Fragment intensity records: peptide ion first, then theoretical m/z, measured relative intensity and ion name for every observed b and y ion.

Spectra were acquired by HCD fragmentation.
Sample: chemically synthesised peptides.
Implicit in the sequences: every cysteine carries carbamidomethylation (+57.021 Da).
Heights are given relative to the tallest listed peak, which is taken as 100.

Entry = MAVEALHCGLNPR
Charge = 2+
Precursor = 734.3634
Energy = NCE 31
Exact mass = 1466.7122
Ion m/z	Abund	ion
853.410	100.0	y(7)+
716.351	66.0	y(6)+
966.494	47.4	y(8)+
1166.573	43.9	y(10)+
633.325	43.1	y(11)++
203.085	42.3	b(2)+
1037.531	41.7	y(9)+
583.790	24.9	y(10)++
272.172	22.5	y(2)+
427.208	22.4	y(7)++
175.119	20.0	y(1)+
302.153	19.8	b(3)+
556.320	18.5	y(5)+
668.843	18.4	y(12)++
502.233	17.5	b(5)+
519.269	15.7	y(9)++
752.376	11.9	b(7)+
431.196	11.4	b(4)+
386.215	11.2	y(3)+
1265.642	9.5	y(11)+
483.751	6.8	y(8)++
$$$$

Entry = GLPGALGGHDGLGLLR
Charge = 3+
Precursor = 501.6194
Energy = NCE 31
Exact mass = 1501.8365
Ion m/z	Abund	ion
666.873	100.0	y(14)++
618.346	85.0	y(13)++
497.775	31.7	y(10)++
589.836	30.1	y(12)++
554.317	23.7	y(11)++
628.414	22.7	y(6)+
743.441	21.2	y(7)+
175.119	17.3	y(1)+
458.309	14.9	y(4)+
171.113	14.1	b(2)+
994.543	9.3	y(10)+
440.754	9.2	y(8)++
469.264	6.3	y(9)++
438.222	5.8	b(10)++
880.500	4.0	y(8)+
937.521	3.8	y(9)+
396.224	3.5	b(5)+
571.393	3.5	y(5)+
268.166	2.7	b(3)+
466.733	2.6	b(11)++
523.275	2.5	b(12)++
288.203	1.8	y(2)+
$$$$

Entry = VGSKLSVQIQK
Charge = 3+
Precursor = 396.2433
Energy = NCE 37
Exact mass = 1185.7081
Ion m/z	Abund	ion
275.171	100.0	y(2)+
388.255	93.4	y(3)+
147.113	92.3	y(1)+
702.414	85.2	y(6)+
815.499	49.6	y(7)+
572.340	44.6	b(6)+
516.314	41.3	y(4)+
157.097	38.8	b(2)+
615.382	22.7	y(5)+
485.308	11.0	b(5)+
472.300	9.4	y(8)++
372.224	9.3	b(4)+
243.158	8.9	b(5)++
244.129	8.0	b(3)+
799.467	7.5	b(8)+
671.409	6.9	b(7)+
943.594	2.8	y(8)+
336.208	1.5	b(7)++
286.674	1.0	b(6)++
515.816	0.8	y(9)++
194.631	0.6	y(3)++
$$$$

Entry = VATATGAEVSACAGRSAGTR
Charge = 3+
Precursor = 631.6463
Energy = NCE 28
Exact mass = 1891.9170
Ion m/z	Abund	ion
775.871	100.0	y(16)++
725.347	89.5	y(15)++
861.913	70.8	y(18)++
811.389	43.3	y(17)++
897.432	21.9	y(19)++
696.836	21.5	y(14)++
171.113	20.2	b(2)+
661.318	18.4	y(13)++
596.796	17.5	y(12)++
547.262	13.9	y(11)++
272.160	13.6	b(3)+
503.746	6.1	y(10)++
343.198	3.4	b(4)+
175.119	3.2	y(1)+
$$$$

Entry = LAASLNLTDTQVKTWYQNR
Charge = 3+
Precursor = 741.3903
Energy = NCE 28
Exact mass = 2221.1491
Ion m/z	Abund	ion
940.487	100.0	y(15)++
1019.521	91.7	y(17)++
185.128	73.5	b(2)+
984.003	66.6	y(16)++
770.381	62.2	y(12)++
1055.040	41.3	y(18)++
826.923	34.1	y(13)++
662.344	33.9	y(10)++
867.411	33.9	y(6)+
719.857	27.4	y(11)++
256.166	23.8	b(3)+
175.119	20.8	y(1)+
343.198	19.7	b(4)+
580.284	17.8	y(4)+
$$$$

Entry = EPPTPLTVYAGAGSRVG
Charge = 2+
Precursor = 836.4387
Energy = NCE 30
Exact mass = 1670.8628
Ion m/z	Abund	ion
1247.674	100.0	y(13)+
837.421	78.2	y(9)+
1037.537	70.9	y(11)+
771.917	54.3	y(16)++
936.490	39.7	y(10)+
1445.775	36.7	y(15)+
674.358	36.6	y(8)+
603.321	34.7	y(7)+
624.341	23.8	y(13)++
475.262	16.2	y(5)+
227.103	11.0	b(2)+
1150.621	9.7	y(12)+
1348.722	8.7	y(14)+
546.299	6.7	y(6)+
425.203	6.4	b(4)+
723.391	4.8	y(15)++
418.241	3.1	y(4)+
331.209	3.0	y(3)+
324.155	2.9	b(3)+
835.456	2.8	b(8)+
674.865	1.7	y(14)++
175.108	1.4	y(2)+
$$$$

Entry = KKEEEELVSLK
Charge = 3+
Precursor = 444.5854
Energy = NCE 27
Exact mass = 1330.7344
Ion m/z	Abund	ion
446.297	100.0	y(4)+
347.229	69.8	y(3)+
559.381	51.4	y(5)+
147.113	31.3	y(1)+
129.102	23.0	b(2)++
688.424	19.1	y(6)+
443.729	16.0	b(7)++
773.368	15.7	b(6)+
387.187	15.3	b(6)++
260.197	14.5	y(2)+
602.327	11.6	y(10)++
280.194	8.6	y(5)++
886.452	8.4	b(7)+
223.652	6.9	y(4)++
644.325	5.4	b(5)+
593.322	5.0	b(10)++
322.666	4.5	b(5)++
536.780	4.1	b(9)++
515.282	3.9	b(4)+
493.264	3.4	b(8)++
817.467	2.5	y(7)+
1072.552	2.3	b(9)+
257.197	2.0	b(2)+
386.240	1.9	b(3)+
258.145	1.6	b(4)++
985.520	0.8	b(8)+
344.716	0.5	y(6)++
473.758	0.4	y(8)++
1075.552	0.3	y(9)+
174.118	0.3	y(3)++
193.624	0.2	b(3)++
946.509	0.2	y(8)+
$$$$

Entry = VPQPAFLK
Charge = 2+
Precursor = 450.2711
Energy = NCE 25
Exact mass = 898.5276
Ion m/z	Abund	ion
400.737	100.0	y(7)++
575.355	22.5	y(5)+
800.466	8.0	y(7)+
703.414	6.7	y(6)+
197.128	5.4	b(2)+
147.113	3.7	y(1)+
325.187	2.6	b(3)+
260.197	2.1	y(2)+
753.429	1.3	b(7)+
640.345	1.1	b(6)+
478.302	0.9	y(4)+
352.211	0.9	y(6)++
407.265	0.8	y(3)+
$$$$